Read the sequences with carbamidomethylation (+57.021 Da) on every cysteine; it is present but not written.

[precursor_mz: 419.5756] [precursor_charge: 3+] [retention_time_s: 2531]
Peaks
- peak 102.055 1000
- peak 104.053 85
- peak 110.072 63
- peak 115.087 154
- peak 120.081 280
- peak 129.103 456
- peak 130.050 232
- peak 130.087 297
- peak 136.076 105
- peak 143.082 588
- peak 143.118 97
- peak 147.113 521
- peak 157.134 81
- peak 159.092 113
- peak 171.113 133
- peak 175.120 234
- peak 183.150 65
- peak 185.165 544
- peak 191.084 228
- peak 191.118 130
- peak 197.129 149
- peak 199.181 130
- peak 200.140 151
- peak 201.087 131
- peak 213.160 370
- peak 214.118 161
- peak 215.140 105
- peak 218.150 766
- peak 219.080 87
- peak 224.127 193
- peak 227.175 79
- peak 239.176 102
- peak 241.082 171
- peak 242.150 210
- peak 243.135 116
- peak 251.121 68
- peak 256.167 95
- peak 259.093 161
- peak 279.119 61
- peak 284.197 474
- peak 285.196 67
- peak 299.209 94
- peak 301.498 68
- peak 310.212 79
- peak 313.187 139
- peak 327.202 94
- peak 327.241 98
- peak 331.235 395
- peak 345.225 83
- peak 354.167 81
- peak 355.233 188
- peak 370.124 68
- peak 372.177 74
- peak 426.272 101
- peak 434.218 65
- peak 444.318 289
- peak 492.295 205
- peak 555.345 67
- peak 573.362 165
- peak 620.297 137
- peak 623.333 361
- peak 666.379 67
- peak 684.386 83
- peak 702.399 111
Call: IVAAAEEELLAK (99%)
Molecular formula: C56H97N13O19
Precursor mass error: +2.1 ppm
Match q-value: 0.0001
Assigned peaks: [(147.113, "y1"), (218.150, "y2"), (331.235, "y3"), (444.318, "y4"), (573.362, "y5"), (702.399, "y6"), (213.160, "b2"), (284.197, "b3"), (355.233, "b4"), (426.272, "b5"), (129.103, "y1-H2O"), (130.087, "y1-NH3"), (200.140, "y2-H2O"), (555.345, "y5-H2O"), (185.165, "a2"), (327.241, "a4"), (214.118, "internal AAA"), (242.150, "internal VAA"), (313.187, "internal VAAA"), (354.167, "internal EEL-H2O"), (372.177, "internal EEL"), (102.055, "immonium E")]

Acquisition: Source organism: Streptomyces peucetius subsp. caesius. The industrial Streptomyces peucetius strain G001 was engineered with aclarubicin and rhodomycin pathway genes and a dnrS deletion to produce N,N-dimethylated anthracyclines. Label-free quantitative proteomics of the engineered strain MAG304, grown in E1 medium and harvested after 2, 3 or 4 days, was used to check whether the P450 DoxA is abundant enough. The enzyme used for digestion was trypsin. Instrument used: Q Exactive HF. Fragmentation used: HCD.